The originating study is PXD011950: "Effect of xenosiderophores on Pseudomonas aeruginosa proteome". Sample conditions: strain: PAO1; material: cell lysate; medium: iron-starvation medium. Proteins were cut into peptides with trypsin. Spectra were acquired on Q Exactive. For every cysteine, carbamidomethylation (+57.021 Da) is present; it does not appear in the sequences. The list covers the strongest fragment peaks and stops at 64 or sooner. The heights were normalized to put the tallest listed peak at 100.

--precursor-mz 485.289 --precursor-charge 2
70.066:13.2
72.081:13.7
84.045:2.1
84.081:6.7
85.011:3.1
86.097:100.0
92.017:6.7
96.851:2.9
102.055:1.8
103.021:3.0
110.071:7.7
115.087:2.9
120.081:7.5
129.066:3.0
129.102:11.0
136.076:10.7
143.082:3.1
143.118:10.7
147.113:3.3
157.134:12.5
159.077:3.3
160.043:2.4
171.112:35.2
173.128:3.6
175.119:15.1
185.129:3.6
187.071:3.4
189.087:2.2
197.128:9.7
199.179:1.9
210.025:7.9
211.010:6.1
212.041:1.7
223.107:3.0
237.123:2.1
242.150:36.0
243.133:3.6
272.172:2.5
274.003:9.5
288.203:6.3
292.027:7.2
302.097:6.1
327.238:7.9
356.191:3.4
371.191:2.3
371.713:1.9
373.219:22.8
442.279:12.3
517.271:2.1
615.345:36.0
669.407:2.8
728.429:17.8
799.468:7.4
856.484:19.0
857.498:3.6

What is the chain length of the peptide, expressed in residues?
Residues: 9.

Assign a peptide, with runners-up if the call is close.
{"LGALELPTR": "confident, 99%"}

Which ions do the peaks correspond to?
L/I immonium = 86.10, y5 = 615.35, b3 = 242.15, b2 = 171.11, y3 = 373.22, y8 = 856.48, y6 = 728.43, y1 = 175.12, P immonium = 70.07, int(AL-CO) = 157.13, a2 = 143.12, y7 = 799.47, int(AL) = 185.13, int(LE) = 243.13, y3-NH3 = 356.19, int(GA) = 129.07, int(GALE) = 371.19, E-H2O immonium = 84.05, E immonium = 102.06